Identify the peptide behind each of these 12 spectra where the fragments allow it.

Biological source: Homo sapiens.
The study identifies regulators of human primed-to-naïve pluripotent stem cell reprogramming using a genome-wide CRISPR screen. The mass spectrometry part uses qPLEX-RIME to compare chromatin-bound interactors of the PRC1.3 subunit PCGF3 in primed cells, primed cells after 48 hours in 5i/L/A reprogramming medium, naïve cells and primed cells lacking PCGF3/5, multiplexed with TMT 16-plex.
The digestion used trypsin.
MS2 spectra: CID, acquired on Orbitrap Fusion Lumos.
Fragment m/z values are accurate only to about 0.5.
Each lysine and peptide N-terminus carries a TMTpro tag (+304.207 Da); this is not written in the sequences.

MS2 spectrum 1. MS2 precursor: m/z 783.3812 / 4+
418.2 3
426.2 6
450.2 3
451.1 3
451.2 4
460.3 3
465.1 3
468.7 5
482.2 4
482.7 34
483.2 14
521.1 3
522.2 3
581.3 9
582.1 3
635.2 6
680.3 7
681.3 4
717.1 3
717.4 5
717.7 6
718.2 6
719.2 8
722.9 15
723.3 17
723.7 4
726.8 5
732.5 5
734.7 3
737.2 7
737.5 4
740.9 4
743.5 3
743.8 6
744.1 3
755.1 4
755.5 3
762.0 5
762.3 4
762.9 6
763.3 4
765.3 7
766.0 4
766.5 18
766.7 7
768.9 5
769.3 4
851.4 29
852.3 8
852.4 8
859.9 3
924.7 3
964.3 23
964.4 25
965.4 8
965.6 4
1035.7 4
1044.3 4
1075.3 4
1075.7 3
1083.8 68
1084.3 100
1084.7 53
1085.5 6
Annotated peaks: 521.1: y4+, 635.2: y5+, 1044.3: y8+, 1084.3: y18++, 418.2: b1+, 581.3: b2+, 680.3: b3+, 851.4: b5+, 964.4: b6+, 482.7: b6++, 719.2: b4-H2O+, 582.1: b2+ 13C, 681.3: b3+ 13C, 852.3: b5+ 13C, 965.4: b6+ 13C
Putative IDs:
1. LYVGNIPFGITEEAMM[Oxidation]DFFNAQM[Oxidation]R (weak)
2. LYVGNIPFGITEEAM[Oxidation]MDFFNAQM[Oxidation]R (weak)
From protein: Splicing factor U2AF 65 kDa subunit (U2AF2, P26368)

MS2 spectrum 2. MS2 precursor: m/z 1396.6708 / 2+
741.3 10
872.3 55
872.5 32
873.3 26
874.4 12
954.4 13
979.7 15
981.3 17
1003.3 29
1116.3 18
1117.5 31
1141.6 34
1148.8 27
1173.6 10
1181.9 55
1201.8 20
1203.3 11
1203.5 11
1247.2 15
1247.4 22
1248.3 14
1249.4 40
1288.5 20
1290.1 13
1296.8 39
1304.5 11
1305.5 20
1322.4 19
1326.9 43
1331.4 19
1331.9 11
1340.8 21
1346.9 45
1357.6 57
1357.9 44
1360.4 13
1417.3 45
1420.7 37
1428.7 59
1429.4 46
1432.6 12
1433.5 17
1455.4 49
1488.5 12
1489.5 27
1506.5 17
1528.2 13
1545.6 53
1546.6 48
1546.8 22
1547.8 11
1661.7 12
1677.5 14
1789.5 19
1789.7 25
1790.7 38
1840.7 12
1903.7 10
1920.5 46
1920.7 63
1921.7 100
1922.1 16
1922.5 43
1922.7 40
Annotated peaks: 872.3: y8+, 1003.3: y9+, 1247.4: y11+, 1360.4: y12+, 1488.5: y13+, 1116.3: b6+, 1203.3: b7+, 1304.5: b8+, 1432.6: b9+, 1545.6: b10+, 1789.7: b12+, 1920.7: b13+, 1903.7: b13-NH3+, 1248.3: y11+ 13C, 1546.6: b10+ 13C
Putative IDs:
1. DIEQYYSTQIDEMPMNVADLI (strong)
Chemical formula: C116[13C]7H191N25[15N]2O42S2; Intensity explained: 22%; From protein: Eukaryotic initiation factor 4A-III (EIF4A3, P38919)

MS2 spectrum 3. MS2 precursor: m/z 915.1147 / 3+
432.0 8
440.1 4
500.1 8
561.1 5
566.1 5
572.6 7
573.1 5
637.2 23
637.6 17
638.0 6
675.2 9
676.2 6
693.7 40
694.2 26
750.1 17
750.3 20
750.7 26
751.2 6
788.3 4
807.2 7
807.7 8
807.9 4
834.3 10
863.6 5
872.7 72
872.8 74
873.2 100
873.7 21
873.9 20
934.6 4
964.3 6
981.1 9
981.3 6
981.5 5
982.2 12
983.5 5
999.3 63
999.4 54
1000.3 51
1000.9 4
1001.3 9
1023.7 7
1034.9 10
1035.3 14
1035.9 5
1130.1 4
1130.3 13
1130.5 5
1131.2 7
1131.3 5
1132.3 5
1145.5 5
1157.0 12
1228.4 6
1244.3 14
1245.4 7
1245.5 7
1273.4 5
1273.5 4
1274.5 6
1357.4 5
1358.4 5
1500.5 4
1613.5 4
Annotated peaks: 432.0: y3+, 561.1: y4+, 675.2: y5+, 788.3: y6+, 999.3: y8+, 500.1: y8++, 1130.3: y9+, 1244.3: y10+, 1357.4: y11+, 834.3: b5+, 1273.4: b8+, 637.2: b8++, 693.7: b9++, 750.7: b10++, 1613.5: b11+, 807.2: b11++, 873.2: b12++, 1035.3: b15++, 1157.0: b17++, 964.3: b6-NH3+, 981.1: b6+ or y8-H2O+, 1245.4: y10+ 13C
Putative IDs:
1. DQQSAFYEILNMPNLNEEQR (very strong)
Chemical formula: C112[13C]7H184N30[15N]2O40S; Intensity explained: 41%; From protein: Immunoglobulin G-binding protein A (spa, P38507)

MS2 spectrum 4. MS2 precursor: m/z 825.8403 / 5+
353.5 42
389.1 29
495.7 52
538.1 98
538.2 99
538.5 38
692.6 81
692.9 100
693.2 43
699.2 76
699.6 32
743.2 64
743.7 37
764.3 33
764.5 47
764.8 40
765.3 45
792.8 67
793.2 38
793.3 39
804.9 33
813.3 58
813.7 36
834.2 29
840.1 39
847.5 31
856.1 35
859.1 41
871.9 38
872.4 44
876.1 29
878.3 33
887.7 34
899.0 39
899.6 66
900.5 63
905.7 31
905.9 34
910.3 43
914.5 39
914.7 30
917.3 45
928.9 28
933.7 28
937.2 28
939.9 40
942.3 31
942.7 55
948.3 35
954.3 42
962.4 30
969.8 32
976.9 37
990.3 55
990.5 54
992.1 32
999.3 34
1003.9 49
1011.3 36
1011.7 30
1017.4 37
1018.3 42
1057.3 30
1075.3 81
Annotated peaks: 990.3: y9+, 834.2: b6+, 962.4: b7+, 1075.3: b8+
Putative IDs:
1. AMQAAGQIPATALLPTM[Oxidation]TPDGLAVTPTPVPVVGSQM[Oxidation]TR (weak)

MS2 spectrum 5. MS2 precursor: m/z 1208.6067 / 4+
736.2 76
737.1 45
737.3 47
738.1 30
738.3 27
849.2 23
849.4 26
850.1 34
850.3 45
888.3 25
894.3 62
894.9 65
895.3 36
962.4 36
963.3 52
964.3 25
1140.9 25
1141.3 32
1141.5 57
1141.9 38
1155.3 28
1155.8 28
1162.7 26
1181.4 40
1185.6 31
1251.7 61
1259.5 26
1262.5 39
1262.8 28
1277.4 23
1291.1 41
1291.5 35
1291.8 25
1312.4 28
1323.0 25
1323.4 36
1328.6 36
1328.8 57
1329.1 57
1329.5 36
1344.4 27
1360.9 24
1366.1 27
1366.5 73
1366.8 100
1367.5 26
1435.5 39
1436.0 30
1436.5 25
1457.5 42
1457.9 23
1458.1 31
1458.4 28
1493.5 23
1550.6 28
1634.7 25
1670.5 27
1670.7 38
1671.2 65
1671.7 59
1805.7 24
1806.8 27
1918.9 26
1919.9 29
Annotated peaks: 736.2: y6+, 849.4: y7+, 962.4: y8+, 1155.3: y20++, 1457.5: y25++, 888.3: b5+, 1918.9: b14+, 1262.5: b19++, 1435.5: b22++, 1670.7: b26++, 1360.9: b21-H2O++, 737.1: y6+ 13C, 1919.9: b14+ 13C
Putative IDs:
1. LDNLQQEIDFLTALYQAELSQMQTQISETNVILSMDNNR (weak)

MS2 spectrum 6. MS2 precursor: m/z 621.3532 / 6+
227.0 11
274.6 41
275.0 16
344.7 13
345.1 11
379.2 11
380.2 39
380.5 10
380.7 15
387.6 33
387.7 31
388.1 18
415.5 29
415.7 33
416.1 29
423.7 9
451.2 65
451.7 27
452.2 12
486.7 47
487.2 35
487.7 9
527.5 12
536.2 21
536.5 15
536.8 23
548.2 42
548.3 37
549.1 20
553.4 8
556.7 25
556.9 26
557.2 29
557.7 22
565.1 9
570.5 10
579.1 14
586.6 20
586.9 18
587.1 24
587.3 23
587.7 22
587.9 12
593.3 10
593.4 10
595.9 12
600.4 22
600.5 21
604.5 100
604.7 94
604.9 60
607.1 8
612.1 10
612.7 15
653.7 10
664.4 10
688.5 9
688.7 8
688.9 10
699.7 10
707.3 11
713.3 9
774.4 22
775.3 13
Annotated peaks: 451.2: y1+, 548.2: y2+, 274.6: y2++, 774.4: y4+, 387.7: y4++, 775.3: y4+ 13C
Putative IDs:
1. AVAAAAAAAVTPAAIAAATTTLAQEEPVAAPEPK (weak)

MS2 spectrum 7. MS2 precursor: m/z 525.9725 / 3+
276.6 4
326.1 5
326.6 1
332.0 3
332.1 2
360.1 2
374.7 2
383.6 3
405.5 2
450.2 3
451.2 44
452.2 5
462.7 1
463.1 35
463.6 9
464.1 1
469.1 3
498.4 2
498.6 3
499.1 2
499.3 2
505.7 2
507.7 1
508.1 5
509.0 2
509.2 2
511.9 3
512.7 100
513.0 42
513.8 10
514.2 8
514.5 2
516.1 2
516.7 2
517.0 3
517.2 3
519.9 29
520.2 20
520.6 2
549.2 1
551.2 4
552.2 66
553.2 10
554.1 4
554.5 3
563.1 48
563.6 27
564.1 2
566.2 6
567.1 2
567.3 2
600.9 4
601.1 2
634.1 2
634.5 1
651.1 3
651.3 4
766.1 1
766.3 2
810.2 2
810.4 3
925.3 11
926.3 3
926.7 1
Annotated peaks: 451.2: y1+, 552.2: y2+, 276.6: y2++, 651.3: y3+, 326.1: y3++, 766.3: y4+, 383.6: y4++, 566.2: b2+, 810.4: b4+, 925.3: b5+, 463.1: b5++, 512.7: b6++, 563.1: b7++, 519.9: parent-H2O+++, 452.2: y1+ 13C, 553.2: y2+ 13C, 567.1: b2+ 13C, 926.3: b5+ 13C
Putative IDs:
1. NFPFDVTK (very strong)
Chemical formula: C62[13C]14H116N12[15N]4O19; Intensity explained: 64%; From protein: RNA-binding protein 12B (RBM12B, Q8IXT5)

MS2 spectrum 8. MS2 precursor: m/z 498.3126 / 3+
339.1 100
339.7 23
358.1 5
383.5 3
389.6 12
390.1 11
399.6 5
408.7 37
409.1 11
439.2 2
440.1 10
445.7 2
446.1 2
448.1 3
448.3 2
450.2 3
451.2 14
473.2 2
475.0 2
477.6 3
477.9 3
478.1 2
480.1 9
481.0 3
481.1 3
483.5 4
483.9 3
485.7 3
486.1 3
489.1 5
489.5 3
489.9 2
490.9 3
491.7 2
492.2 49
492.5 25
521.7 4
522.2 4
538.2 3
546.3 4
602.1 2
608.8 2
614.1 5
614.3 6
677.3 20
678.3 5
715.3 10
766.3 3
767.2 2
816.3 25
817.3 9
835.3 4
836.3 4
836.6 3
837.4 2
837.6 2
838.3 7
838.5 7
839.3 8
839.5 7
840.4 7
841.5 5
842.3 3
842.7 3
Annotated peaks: 451.2: y1+, 677.3: y3+, 339.1: y3++, 389.6: y4++, 440.1: y5++, 614.3: b3+, 715.3: b4+, 816.3: b5+, 408.7: b5++, 480.1: y6-NH3++ or y6-H2O++, 492.2: parent-H2O+++, 678.3: y3+ 13C, 817.3: b5+ 13C
Putative IDs:
1. VLPTTPEK (very weak)
2. VLPTPTEK (very weak)

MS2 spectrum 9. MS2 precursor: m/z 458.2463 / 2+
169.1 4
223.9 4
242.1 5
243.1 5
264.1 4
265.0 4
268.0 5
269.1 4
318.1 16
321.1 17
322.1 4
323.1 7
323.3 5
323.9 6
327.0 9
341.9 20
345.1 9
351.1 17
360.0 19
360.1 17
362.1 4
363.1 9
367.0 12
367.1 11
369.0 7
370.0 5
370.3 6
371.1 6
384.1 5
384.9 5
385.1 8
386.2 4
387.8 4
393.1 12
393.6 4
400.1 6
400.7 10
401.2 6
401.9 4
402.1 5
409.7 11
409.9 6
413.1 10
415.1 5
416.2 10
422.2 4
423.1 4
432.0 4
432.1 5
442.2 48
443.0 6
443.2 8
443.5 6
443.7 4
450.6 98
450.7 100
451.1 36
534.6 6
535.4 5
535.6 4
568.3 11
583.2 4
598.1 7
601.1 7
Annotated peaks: none made
Putative IDs: no reliable match

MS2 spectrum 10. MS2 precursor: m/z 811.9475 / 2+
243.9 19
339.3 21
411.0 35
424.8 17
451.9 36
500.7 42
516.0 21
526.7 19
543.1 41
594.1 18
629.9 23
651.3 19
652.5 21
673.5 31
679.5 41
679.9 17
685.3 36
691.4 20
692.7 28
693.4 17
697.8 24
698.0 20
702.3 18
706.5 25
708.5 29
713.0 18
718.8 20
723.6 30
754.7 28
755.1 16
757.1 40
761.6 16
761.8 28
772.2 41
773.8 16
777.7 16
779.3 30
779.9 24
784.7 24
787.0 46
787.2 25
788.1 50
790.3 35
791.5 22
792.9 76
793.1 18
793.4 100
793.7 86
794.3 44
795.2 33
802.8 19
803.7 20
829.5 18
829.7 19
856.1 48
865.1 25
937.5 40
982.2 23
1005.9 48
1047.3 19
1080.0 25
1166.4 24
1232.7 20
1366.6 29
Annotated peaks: none made
Putative IDs: no reliable match

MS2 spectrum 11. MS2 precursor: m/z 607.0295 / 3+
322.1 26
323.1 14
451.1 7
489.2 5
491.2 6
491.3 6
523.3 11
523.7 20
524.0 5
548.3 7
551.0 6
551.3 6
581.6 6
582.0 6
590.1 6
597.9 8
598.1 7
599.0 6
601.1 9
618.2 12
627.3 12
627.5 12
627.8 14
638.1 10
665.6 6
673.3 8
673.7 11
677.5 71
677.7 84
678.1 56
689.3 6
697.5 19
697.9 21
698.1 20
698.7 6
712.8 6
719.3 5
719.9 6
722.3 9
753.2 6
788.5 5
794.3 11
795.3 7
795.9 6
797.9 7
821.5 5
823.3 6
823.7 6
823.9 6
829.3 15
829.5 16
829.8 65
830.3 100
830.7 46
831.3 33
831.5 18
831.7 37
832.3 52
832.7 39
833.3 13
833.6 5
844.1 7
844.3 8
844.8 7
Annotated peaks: 489.2: b2+, 618.2: b3+, 689.3: b4+, 788.5: b5+
Putative IDs:
1. ALEAVFGKYGR (weak)

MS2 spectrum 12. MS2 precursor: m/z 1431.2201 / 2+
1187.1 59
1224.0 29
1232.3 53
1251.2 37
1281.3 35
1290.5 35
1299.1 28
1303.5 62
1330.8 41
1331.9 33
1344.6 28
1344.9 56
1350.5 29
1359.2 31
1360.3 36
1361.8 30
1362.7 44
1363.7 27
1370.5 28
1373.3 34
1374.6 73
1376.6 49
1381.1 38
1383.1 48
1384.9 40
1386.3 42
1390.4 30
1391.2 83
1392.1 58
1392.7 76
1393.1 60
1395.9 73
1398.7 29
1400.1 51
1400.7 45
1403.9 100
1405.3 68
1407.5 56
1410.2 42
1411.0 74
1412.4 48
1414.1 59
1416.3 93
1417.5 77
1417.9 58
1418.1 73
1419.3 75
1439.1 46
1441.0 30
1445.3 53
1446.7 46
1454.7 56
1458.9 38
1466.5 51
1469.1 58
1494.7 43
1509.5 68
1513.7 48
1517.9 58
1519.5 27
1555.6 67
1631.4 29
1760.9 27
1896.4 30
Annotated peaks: none made
Putative IDs: none found